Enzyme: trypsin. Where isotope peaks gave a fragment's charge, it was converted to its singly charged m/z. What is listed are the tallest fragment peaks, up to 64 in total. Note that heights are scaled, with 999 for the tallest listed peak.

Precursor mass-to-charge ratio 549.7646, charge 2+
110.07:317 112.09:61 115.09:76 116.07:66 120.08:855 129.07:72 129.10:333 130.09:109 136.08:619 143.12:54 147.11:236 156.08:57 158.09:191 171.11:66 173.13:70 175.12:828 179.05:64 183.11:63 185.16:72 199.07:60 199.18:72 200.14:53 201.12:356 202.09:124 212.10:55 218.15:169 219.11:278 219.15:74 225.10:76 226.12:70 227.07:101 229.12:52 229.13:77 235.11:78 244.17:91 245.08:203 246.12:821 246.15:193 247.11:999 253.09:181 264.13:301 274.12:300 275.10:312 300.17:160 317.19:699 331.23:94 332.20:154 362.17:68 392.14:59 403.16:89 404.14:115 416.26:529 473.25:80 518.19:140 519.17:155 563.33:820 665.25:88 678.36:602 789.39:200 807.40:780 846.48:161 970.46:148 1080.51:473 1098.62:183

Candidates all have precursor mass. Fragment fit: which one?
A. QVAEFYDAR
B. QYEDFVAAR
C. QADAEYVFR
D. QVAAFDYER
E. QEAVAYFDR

B - QYEDFVAAR. Matches (b and y ions) = 3 for A, 8 for B, 2 for C, 2 for D and 2 for E.

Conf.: confident
Peak annotations:
120.08 imm. F
175.12 y1
563.33 y5
807.40 y7
317.19 y3
136.08 imm. Y
678.36 y6
416.26 y4
275.10 b2-NH3
264.13 a2
274.12 b2-H2O
245.08 internal ED
789.39 y7-H2O
246.15 y2
158.09 y1-NH3
300.17 y3-NH3
519.17 b4-NH3
970.46 y8
518.19 b4-H2O
404.14 b3-NH3
227.07 internal ED-H2O
403.16 b3-H2O
665.25 b5-H2O
229.13 y2-NH3
362.17 internal DFV
171.11 internal VA
112.09 imm. R-NH3
392.14 internal EDF
143.12 internal VA-CO